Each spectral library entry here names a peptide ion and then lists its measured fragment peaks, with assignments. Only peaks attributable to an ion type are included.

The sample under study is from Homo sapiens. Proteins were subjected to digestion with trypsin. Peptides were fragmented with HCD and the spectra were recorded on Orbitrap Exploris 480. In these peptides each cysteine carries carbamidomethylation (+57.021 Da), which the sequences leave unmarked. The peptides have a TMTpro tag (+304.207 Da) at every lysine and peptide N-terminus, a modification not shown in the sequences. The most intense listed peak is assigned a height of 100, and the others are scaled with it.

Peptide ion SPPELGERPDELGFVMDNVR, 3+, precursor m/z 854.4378
112.087 11 immonium R-NH3
120.081 24 immonium F
158.092 11 y1-NH3
175.119 72 y1
257.161 7 y2-NH3
274.187 11 y2
305.214 16 cleaved tag
324.155 16 internal PPE
342.129 7 internal PDE
364.252 14 a1
371.204 14 y3-NH3
388.230 100 y3
392.246 55 b1
437.240 7 internal PPEL
503.257 8 y4
634.297 8 y5
691.866 9 b10++
692.367 13 b10++ isotope
715.395 16 b4
733.366 7 y6
841.438 8 b13++
841.941 13 b13++ isotope
914.973 7 b14++
923.959 8 y16++
937.457 18 y8
1050.540 13 y9
1051.544 15 y9 isotope
1085.534 9 y19++
1161.567 6 y10-H2O
1179.583 35 y10
1180.586 37 y10 isotope
1391.664 22 y12
1392.666 32 y12 isotope
Confidence: 99%